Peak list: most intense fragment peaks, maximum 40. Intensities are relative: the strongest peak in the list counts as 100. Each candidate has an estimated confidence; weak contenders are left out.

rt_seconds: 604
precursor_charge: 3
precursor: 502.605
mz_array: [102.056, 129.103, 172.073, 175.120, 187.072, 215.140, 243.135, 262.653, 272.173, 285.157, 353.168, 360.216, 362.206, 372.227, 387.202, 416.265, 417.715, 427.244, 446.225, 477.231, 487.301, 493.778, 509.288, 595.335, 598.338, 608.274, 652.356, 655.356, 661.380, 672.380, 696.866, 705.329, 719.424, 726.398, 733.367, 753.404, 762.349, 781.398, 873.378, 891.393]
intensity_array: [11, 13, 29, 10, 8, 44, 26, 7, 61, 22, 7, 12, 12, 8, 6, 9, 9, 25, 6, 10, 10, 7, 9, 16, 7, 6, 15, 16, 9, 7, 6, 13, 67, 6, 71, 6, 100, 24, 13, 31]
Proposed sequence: RAQAPAGE[Dehydrated]AGQAAGRI 65%
Observed mass: 1504.793 Da
What each peak is:
262.653 → b5^2
416.265 → y4
417.715 → b9^2
427.244 → b4
446.225 → b10^2
487.301 → y5
595.335 → b6
598.338 → y6-17
652.356 → b7
655.356 → y7-17
672.380 → y7
726.398 → y8-17
753.404 → prec^2

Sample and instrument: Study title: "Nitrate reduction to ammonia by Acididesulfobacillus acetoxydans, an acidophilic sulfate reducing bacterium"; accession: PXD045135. Sample source (organism): Acididesulfobacillus acetoxydans. The sample: strain: DSM 29876; material: cells; medium: anoxic basal medium with glycerol and yeast extract; time: mid-exponential phase; treatment: nitrate as electron acceptor (20 mM nitrate). The proteins underwent trypsin digestion. Instrument used: Orbitrap Exploris 480. Fragmentation used: HCD.